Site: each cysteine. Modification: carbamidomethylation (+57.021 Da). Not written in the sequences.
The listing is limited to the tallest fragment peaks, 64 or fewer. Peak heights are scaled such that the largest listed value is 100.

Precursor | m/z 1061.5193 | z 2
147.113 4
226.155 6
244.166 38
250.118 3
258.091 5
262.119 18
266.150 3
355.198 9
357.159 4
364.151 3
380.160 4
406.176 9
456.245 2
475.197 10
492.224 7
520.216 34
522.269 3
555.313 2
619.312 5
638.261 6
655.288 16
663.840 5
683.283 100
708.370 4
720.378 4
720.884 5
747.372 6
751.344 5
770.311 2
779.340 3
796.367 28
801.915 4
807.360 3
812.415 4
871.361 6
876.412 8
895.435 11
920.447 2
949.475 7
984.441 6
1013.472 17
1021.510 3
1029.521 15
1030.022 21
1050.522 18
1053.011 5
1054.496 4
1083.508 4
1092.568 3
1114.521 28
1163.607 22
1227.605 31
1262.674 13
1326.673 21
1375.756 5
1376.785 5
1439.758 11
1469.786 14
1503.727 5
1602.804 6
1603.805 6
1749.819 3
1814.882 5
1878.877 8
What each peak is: b5 (683.283); y2 (244.166); b4 (520.216); y10 (1227.605); y9 (1114.521); b6 (796.367); y10-CH4SO (1163.607); precursor-CH4SO++ isotope (1030.022); y11 (1326.673); int. FN (262.119); y9-CH4SO (1050.522); y8 (1013.472); a5 (655.288); precursor-CH4SO++ (1029.521); y11-CH4SO (1262.674); y12 (1439.758); b7 (895.435); b3 (406.176); y3-H2O (355.198); b15 (1878.877); y7 (876.412); y8-CH4SO (949.475); a4 (492.224); b13 isotope (1603.805); y6 (747.372); b13 (1602.804); y2-H2O (226.155); y11++ (663.840); precursor-NH3++ (1053.011); y5 (619.312); b12 (1503.727); y12-CH4SO (1375.756); b15-CH4SO (1814.882); y12++ isotope (720.884); y1 (147.113); y7-CH4SO (812.415); y12++ (720.378); b6-NH3 (779.340); b14 (1749.819); y5-CH4SO (555.313); y4-CH4SO (456.245)
What it could be:
1) [Gln->pyro-Glu]-QFFNYLVITHEQVM[Oxidation]EPK, secure, 99%
Explained intensity: 84%
Bonds covered: 14 of 16
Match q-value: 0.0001
Source protein: Sll1762 protein (sll1762, P73643)
Residues: 363-379
Organism: Synechocystis sp.
Neutral mass: 2121.024 Da

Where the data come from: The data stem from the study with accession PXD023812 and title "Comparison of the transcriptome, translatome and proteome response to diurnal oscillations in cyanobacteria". The origin of the sample is Synechocystis sp. PCC 6803 substr. GT-I. Bead-beating lysis in 8 M urea/TEAB, DTT/CAA reduction-alkylation, Lys-C then trypsin digestion, C18 Sep-Pak cleanup; nanoLC on 50 cm C18 column, 90 min gradient, Q Exactive HF data-dependent Top 8 acquisition. The sample: strain: PCC 6803 substrain GT-I; material: cells; medium: BG-11; setting: turbidostat photobioreactor, artificial day-night light regime, 7% CO2. Proteins were digested with trypsin. Data were collected with HCD fragmentation on Q Exactive HF.